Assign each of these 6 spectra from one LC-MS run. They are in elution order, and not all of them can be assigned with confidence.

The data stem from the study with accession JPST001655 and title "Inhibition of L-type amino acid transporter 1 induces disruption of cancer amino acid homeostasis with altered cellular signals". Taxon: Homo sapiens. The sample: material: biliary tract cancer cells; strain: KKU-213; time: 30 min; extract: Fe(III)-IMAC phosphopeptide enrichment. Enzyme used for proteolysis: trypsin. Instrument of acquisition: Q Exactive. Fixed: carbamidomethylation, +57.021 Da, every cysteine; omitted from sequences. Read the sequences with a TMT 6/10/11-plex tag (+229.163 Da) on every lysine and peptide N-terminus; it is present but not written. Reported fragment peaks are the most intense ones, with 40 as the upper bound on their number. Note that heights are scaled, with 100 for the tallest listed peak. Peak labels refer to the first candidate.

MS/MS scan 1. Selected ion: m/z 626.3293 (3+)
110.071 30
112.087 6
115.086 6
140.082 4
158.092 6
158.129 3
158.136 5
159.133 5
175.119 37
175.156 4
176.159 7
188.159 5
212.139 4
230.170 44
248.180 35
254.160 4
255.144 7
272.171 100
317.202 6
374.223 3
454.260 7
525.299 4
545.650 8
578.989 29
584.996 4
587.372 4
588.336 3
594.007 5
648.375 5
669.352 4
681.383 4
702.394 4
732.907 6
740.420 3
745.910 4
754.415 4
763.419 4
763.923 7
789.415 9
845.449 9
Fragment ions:
ion	m/z
y1+ +R	175.119
y2+ +P	272.171
b1+ +S	317.202
b2+ +H	454.260
b3+ +A	525.299
b5+ +SG	669.352
y1-NH3+	158.092
y2-H2O+	254.160
y2-NH3+	255.144
b9-H3PO4++	648.375
b11-H3PO4++	754.415
H immonium	110.071
R-NH3 immonium	112.087
intact tag	230.170
Match: SHASGVKTS[Phospho]PDPR, leaning; SHASGVKT[Phospho]SPDPR, doubtful
The fragments leave the site open.
From protein: Lysine-rich nucleolar protein 1 (KNOP1, Q1ED39) | Location: 124-136 | Taxon: Homo sapiens

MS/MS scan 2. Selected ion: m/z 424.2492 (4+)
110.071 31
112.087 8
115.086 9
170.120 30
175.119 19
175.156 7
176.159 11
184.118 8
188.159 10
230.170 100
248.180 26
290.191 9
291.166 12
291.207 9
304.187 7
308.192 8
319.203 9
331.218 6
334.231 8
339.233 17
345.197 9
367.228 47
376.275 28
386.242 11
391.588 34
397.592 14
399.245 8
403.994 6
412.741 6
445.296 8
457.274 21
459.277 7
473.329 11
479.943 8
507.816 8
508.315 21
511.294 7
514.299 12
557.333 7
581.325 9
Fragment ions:
ion	m/z
y1+ +K	376.275
y2+ +P	473.329
y6++	457.274
y8++ +SL	557.333
b1+ +H	367.228
b1++	184.118
b3+ +VD	581.325
b3++	291.166
a1+	339.233
H immonium	110.071
R-NH3 immonium	112.087
intact tag	230.170
Match: HVDSLSQRS[Dehydrated]PK, tentative; HVDSLS[Dehydrated]QRSPK, tentative
The fragments leave the site open.
From protein: Septin-9 (SEPTIN9, Q9UHD8) | Location: 77-87 | Taxon: Homo sapiens

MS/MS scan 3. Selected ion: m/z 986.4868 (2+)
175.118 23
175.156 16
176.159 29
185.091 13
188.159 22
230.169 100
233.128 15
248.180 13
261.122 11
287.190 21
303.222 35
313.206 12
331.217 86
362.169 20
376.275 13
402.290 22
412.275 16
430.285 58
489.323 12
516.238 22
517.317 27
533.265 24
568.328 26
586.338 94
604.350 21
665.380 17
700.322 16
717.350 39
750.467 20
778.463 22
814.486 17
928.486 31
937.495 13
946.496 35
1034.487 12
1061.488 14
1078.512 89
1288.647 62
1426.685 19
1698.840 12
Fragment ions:
ion	m/z
y1+ +R	175.118
y5+	533.265
y7+ +PS	717.350
y10+ +PYT	1078.512
y12+ +PI	1288.647
b1+ +T	331.217
b2+ +V	430.285
b3+ +S	517.317
y5-NH3+	516.238
y7-NH3+	700.322
y10-NH3+	1061.488
b2-H2O+	412.275
b4-H3PO4+	586.338
a1+	303.222
a2+	402.290
a3+	489.323
precursor-H3PO4++	937.495
PS internal	185.091
PY-CO internal	233.128
PY internal	261.122
PYT internal	362.169
intact tag	230.169
Match: TVSS[Phospho]PIPYTPSPSSSR, fairly confident
PTMs: phosphorylation on S4 | Calculated mass: 1970.9553 Da | Precursor mass error: +1.9 ppm | Share of listed intensity explained: 69% | From protein: Coiled-coil domain-containing protein 6 (CCDC6, Q16204) | Location: 349-364 | Taxon: Homo sapiens

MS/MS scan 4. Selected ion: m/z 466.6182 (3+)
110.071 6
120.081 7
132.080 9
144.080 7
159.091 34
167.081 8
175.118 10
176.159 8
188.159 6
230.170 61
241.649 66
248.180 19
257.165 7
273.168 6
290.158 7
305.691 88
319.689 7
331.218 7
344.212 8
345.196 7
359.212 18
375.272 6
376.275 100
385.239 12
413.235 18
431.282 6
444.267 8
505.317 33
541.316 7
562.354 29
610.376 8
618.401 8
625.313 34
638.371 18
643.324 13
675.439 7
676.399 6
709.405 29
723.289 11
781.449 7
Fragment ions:
ion	m/z
y1+ +K	376.275
y2+ +E	505.317
y3+ +L	618.401
b1+ +E	359.212
b3+ +LS[Dehydrated]	541.316
b4+ +P	638.371
b5+ +A	709.405
a1+	331.218
a4+	610.376
intact tag	230.170
Match: ELS[Dehydrated]PAALEK, fairly confident
PTMs: dehydration on S3 | Calculated mass: 1396.8332 Da | Precursor mass error: -0.3 ppm | Share of listed intensity explained: 38% | From protein: Surfeit locus protein 6 (SURF6, O75683) | Location: 136-144 | Taxon: Homo sapiens

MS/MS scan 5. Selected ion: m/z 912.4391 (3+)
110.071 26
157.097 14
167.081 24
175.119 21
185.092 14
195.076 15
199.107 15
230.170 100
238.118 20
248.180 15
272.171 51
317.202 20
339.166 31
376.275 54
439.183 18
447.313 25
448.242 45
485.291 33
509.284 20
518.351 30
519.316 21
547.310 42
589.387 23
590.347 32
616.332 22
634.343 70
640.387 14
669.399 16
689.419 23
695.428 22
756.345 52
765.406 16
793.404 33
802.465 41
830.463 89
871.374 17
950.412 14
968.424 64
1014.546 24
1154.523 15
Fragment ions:
ion	m/z
y1+ +R	175.119
y2+ +P	272.171
b1+ +S	317.202
b2+ +M	448.242
b3+ +V	547.310
b4+ +S	634.343
b6+ +PV	830.463
b8+ +PS	1014.546
y5-H3PO4+	509.284
y7-H3PO4+	756.345
b4-H2O+	616.332
a3+	519.316
a6+	802.465
intact tag	230.170
Match: SMVSPVPSPTGTISVPNSCPAS[Phospho]PR picked at isotope +1, leaning

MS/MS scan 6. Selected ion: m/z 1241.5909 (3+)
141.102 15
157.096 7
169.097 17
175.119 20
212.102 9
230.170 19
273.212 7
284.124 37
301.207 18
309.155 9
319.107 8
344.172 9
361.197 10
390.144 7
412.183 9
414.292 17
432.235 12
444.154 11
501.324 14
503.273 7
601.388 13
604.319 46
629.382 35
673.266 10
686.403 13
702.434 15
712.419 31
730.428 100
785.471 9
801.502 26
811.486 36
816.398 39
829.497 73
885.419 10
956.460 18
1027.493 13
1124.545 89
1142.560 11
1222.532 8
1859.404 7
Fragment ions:
ion	m/z
y1+ +R	175.119
y2+ +W	361.197
y3+ +A	432.235
y4+ +A	503.273
y5+ +T	604.319
y7+ +PD	816.398
y11+	1222.532
b1+ +A	301.207
b2+ +L	414.292
b3+ +S	501.324
b4+ +Q	629.382
b5+ +T	730.428
b6+ +V	829.497
y2-NH3+	344.172
y8-H3PO4+	885.419
y9-H3PO4+	956.460
y10-H3PO4+	1027.493
y11-H3PO4+	1124.545
b5-H2O+	712.419
b6-H2O+	811.486
a1+	273.212
a4+	601.388
a5+	702.434
a6+	801.502
PA-CO internal	141.102
GV internal	157.096
PA internal	169.097
PAD internal	284.124
CTG internal	319.107
CTGA internal	390.144
PADC internal	444.154
intact tag	230.170
Match: ALSQTVPSSGTNGVSLPADCTGAVPAAS[Phospho]PDTAAWR picked at isotope +1, fairly confident
PTMs: phosphorylation on S28 | Calculated mass: 3720.7658 Da | Share of listed intensity explained: 91% | From protein: Ran-binding protein 3 (RANBP3, Q9H6Z4) | Location: 184-218 | Taxon: Homo sapiens